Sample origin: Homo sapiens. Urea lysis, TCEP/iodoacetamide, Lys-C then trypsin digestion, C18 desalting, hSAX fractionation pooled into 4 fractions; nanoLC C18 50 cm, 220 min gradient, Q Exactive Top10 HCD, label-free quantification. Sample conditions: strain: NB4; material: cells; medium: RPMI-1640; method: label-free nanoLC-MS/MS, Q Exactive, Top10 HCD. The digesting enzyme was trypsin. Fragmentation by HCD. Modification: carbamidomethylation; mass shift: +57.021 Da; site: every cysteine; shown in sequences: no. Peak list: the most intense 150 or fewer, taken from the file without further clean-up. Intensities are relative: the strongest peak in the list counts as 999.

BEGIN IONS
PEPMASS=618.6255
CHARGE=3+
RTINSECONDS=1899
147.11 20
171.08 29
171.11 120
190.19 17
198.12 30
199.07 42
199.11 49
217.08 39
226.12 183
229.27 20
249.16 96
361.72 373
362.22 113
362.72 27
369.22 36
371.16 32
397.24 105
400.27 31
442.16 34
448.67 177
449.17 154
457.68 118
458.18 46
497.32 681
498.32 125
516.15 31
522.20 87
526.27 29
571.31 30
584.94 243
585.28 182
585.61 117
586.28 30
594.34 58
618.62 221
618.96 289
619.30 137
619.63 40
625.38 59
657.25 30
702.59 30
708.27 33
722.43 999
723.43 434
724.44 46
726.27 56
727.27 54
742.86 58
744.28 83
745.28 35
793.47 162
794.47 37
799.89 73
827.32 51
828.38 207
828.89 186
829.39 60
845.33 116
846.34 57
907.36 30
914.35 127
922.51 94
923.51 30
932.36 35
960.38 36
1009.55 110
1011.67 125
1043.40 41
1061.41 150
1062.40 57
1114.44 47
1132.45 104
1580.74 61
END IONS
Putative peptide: TPGN[Deamidated]GDGGSTSEAPQPPRK
Posterior probability: 0.99
Close rivals: -
Chemical formula: C75H120N24O31; Calculated monoisotopic mass: 1852.8551 Da; Explained intensity: 80%; From protein: Mortality factor 4-like protein 2 (MORF4L2, Q15014); Position in protein: 82-100; Organism: Homo sapiens; Order not shown by the fragments: G5-G8, P17-R18
Peak identities: 722.43 = y6; 497.32 = y4; 723.43 = y6 13C; 361.72 = y6²⁺; 618.96 = precursor³⁺ 13C; 584.94 = y18³⁺; 618.62 = precursor³⁺; 828.38 = y17²⁺; 828.89 = y17²⁺ 13C; 226.12 = int. PQ; 793.47 = y7; 1061.41 = b12; 619.30 = precursor³⁺ 13C2; 914.35 = b11-H2O; 498.32 = y4 13C; 171.11 = a2; 845.33 = b10; 362.22 = y6²⁺ 13C; 1009.55 = y9; 397.24 = y7²⁺; 1132.45 = b13; 249.16 = y4²⁺; 922.51 = y8; 744.28 = b9; 799.89 = y16²⁺; 1580.74 = y16-H2O; 829.39 = y17²⁺ 13C2; 625.38 = y5; 846.34 = b10 13C; 726.27 = b9-H2O; 827.32 = b10-H2O; 199.11 = b2; 1114.44 = b13-H2O; 199.07 = int. SE-H2O; 1043.40 = b12-H2O; 619.63 = precursor³⁺ 13C3; 217.08 = int. SE; 794.47 = y7 13C; 932.36 = b11; 745.28 = b9 13C; 442.16 = int. PGN[Deamidated]GD; 371.16 = b4; 400.27 = y3; 923.51 = y8 13C; 657.25 = b8; 198.12 = int. PQ-CO; 362.72 = y6²⁺ 13C2; 147.11 = y1